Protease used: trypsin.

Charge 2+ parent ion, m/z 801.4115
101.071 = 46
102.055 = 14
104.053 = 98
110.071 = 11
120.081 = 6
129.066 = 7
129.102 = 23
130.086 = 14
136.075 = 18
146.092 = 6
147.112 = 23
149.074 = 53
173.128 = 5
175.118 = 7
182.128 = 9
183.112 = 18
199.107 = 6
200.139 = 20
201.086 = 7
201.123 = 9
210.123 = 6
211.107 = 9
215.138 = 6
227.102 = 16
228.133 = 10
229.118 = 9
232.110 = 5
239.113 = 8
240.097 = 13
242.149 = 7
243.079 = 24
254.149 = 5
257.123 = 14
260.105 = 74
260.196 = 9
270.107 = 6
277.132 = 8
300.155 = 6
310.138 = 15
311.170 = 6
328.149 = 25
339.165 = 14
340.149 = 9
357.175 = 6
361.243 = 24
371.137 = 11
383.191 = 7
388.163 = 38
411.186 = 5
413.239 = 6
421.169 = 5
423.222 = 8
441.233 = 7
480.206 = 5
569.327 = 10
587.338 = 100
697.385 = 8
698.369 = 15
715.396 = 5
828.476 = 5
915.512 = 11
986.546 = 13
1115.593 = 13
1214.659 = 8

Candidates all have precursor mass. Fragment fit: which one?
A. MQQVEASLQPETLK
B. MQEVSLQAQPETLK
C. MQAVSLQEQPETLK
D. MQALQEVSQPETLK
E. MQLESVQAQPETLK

The answer is A. Count the b and y ions that match: 12 for A, 6 for B, 6 for C, 6 for D and 6 for E.

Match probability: 99%
Explained peaks: 587.338: y5, 104.053: imm M, 260.105: b2, 101.071: imm Q, 388.163: b3, 328.149: internal-PET, 243.079: b2-NH3, 361.243: y3, 147.112: y1, 129.102: y1-H2O, 200.139: internal-QV-CO, 183.112: internal-SL-H2O, 227.102: internal-PE, 698.369: y6-NH3, 310.138: internal-PET-H2O, 130.086: y1-NH3, 339.165: internal-QVE-H2O, 102.055: imm E, 257.123: internal-QQ, 1115.593: y10, 986.546: y9, 915.512: y8, 371.137: b3-NH3, 569.327: y5-H2O, 228.133: internal-QV, 201.123: internal-SL, 211.107: internal-VE-H2O, 260.196: y2, 229.118: internal-VE, 697.385: y6-H2O, 1214.659: y11, 242.149: internal-LQ, 201.086: internal-EA, 441.233: internal-PETL, 215.138: internal-TL, 199.107: internal-PE-CO, 357.175: internal-QVE, 300.155: internal-VEA, 173.128: internal-SL-CO, 828.476: y7, 232.110: a2, 715.396: y6